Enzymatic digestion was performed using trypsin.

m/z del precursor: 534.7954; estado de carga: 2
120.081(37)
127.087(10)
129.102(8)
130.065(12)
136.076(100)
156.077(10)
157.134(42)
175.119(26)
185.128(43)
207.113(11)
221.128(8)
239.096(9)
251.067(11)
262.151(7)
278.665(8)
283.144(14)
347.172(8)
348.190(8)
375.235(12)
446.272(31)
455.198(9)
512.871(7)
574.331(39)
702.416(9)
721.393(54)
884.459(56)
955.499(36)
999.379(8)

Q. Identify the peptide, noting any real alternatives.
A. IAYFQALSR
How sure: 99%

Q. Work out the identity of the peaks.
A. 175.119 y1, 262.151 y2, 375.235 y3, 446.272 y4, 574.331 y5, 721.393 y6, 884.459 y7, 955.499 y8, 185.128 b2, 348.190 b3, 278.665 y5-H2O^2, 157.134 a2, 347.172 internal FQA, 120.081 imm. F, 136.076 imm. Y

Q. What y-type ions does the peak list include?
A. y1, y2, y3, y4, y5, y6, y7 and y8.

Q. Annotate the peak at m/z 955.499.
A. The ion at m/z 955.499 is y8, corresponding to the last 8 residues (AYFQALSR), charge 1+.

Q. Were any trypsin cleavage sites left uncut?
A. The peptide contains none.